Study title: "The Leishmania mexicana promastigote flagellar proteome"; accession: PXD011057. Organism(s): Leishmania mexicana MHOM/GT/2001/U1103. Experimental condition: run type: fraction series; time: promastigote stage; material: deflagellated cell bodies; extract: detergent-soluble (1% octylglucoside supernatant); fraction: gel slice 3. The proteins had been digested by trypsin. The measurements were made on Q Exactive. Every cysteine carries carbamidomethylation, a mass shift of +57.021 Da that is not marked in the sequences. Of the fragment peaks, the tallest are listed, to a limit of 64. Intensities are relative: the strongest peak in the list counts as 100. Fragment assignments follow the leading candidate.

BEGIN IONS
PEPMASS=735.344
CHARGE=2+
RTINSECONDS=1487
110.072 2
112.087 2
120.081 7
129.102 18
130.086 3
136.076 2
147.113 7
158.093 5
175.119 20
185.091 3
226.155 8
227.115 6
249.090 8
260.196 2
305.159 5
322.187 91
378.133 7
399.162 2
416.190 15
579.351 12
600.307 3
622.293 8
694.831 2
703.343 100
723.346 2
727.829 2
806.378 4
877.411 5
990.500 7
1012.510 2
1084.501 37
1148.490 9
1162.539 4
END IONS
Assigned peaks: y_1+ +R = 175.119, y_2+ +F = 322.187, y_5+ +GQD = 622.293, y_6+ +T = 723.346, b_4+ = 416.190, b_6+ +LA = 600.307, b_11+ = 1148.490, y_1-NH3+ = 158.093, y_2-NH3+ = 305.159, y_7-CH4SO+ = 806.378, y_8-CH4SO+ = 877.411, y_9-CH4SO+ = 990.500, b_2-NH3+ = 227.115, b_4-NH3+ = 399.162, b_11-CH4SO+ = 1084.501, p-CH4SO++ = 703.343, internal-M[Oxidation]T = 249.090, immonium R-NH3 = 112.087, immonium F = 120.081
What it could be:
  SRGDLAM[Oxidation]TGQDFR (secure, 99%)
Modified residues: oxidation on M7
Elemental formula: C59H96N20O22S
Share of listed intensity explained: 82%
Bonds covered: 6 of 12
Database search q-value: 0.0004
Taxon: Leishmania mexicana